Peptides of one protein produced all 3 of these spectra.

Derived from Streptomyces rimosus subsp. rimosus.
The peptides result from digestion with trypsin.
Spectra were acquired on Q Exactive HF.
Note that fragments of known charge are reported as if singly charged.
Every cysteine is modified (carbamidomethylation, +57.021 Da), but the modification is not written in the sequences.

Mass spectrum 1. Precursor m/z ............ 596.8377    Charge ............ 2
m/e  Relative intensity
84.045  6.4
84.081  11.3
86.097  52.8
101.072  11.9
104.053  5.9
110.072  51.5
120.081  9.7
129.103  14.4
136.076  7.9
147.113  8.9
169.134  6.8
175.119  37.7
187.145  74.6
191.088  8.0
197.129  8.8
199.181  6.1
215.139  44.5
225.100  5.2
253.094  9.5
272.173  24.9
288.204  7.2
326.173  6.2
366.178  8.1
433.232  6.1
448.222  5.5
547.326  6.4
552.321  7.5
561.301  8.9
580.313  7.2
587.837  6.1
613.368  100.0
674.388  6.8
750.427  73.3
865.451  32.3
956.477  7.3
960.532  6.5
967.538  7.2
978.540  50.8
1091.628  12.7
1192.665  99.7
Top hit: TLLDHPEVLR
Confidence in the match: secure
Other contenders: -
What each peak is: 175.119 -> y1, 288.204 -> y2, 613.368 -> y5, 750.427 -> y6, 865.451 -> y7, 433.232 -> y7^2+, 978.540 -> y8, 1091.628 -> y9, 215.139 -> b2, 580.313 -> b5, 960.532 -> y8-H2O, 197.129 -> b2-H2O, 187.145 -> a2, 587.837 -> prec-H2O^2+, 1192.665 -> prec, 225.100 -> internal-DH-CO, 253.094 -> internal-DH, 326.173 -> internal-PEV, 366.178 -> internal-LDH, 84.045 -> E-H2O immonium, 86.097 -> L/I immonium, 110.072 -> H immonium

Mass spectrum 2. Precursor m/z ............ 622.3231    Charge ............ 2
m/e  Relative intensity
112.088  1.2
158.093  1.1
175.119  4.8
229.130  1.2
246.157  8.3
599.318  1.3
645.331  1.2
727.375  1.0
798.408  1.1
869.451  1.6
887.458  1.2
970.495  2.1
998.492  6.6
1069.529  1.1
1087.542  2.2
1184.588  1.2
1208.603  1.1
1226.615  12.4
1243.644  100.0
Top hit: RAELEQAAEAR
Confidence in the match: secure
Other contenders: -
What each peak is: 175.119 -> y1, 246.157 -> y2, 645.331 -> y6, 887.458 -> y8, 1087.542 -> y10, 599.318 -> b5, 727.375 -> b6, 798.408 -> b7, 869.451 -> b8, 998.492 -> b9, 1069.529 -> b10, 158.093 -> y1-NH3, 229.130 -> y2-NH3, 970.495 -> a9, 1243.644 -> prec, 112.088 -> R-NH3 immonium

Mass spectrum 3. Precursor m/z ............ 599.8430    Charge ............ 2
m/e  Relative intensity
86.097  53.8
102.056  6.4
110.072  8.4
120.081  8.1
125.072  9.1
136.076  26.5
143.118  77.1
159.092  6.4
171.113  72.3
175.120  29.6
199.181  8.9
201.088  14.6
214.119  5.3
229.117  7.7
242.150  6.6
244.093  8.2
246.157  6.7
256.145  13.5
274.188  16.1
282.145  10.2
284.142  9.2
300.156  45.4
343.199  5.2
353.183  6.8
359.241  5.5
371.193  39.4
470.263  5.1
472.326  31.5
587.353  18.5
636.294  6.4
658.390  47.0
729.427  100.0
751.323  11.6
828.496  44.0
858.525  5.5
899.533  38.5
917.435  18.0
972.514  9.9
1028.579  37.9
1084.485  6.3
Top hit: AVEAVAADLIAR
Confidence in the match: secure
Other contenders: -
What each peak is: 175.120 -> y1, 246.157 -> y2, 359.241 -> y3, 472.326 -> y4, 587.353 -> y5, 658.390 -> y6, 729.427 -> y7, 828.496 -> y8, 899.533 -> y9, 1028.579 -> y10, 171.113 -> b2, 300.156 -> b3, 371.193 -> b4, 470.263 -> b5, 282.145 -> b3-H2O, 353.183 -> b4-H2O, 143.118 -> a2, 343.199 -> a4, 201.088 -> internal-EA, 229.117 -> internal-VE, 242.150 -> internal-AVA, 86.097 -> L/I immonium, 102.056 -> E immonium

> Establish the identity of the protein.
Phosphoenolpyruvate-protein phosphotransferase (ptsI, A0ABY3ZB37).

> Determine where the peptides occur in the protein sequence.
AVEAVAADLIAR (49-60), RAELEQAAEAR (232-242), TLLDHPEVLR (355-364).

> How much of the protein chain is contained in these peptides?
Coverage: 33 of 556 residues, 6%.